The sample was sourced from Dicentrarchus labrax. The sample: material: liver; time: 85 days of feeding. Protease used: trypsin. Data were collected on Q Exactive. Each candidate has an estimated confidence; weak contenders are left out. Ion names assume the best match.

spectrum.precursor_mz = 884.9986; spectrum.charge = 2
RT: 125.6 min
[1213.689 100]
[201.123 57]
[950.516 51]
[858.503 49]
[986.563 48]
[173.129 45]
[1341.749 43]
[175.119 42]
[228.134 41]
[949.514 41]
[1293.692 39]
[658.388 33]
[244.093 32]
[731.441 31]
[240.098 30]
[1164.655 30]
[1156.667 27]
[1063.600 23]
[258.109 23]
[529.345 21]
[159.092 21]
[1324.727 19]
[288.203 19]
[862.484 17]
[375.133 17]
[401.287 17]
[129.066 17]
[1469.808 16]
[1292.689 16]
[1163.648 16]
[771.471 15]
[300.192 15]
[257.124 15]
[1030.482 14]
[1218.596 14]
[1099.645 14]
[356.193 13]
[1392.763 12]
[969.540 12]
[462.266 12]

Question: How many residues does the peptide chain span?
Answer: Number of residues: 16.

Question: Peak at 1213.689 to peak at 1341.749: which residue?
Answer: Subtraction gives 128.060, which matches the residue mass of glutamine (Q) (128.059).

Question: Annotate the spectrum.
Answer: 173.129: a2, 175.119: y1, 201.123: b2, 228.134: internal VQ, 240.098: internal EQ-H2O, 257.124: internal QQ, 258.109: internal EQ, 288.203: y2, 300.192: b3, 356.193: internal VQQ, 401.287: y3, 529.345: y4, 658.388: y5, 771.471: y6, 858.503: y7, 969.540: y8-NH3, 986.563: y8, 1099.645: y9, 1156.667: y10, 1213.689: y11, 1324.727: y12-NH3, 1341.749: y12, 1469.808: y13

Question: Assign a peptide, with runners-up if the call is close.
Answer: {"SIVQQGGLQSIEQLIR": "99%"}

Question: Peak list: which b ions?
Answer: b2 and b3.

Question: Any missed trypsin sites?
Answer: Count: 0.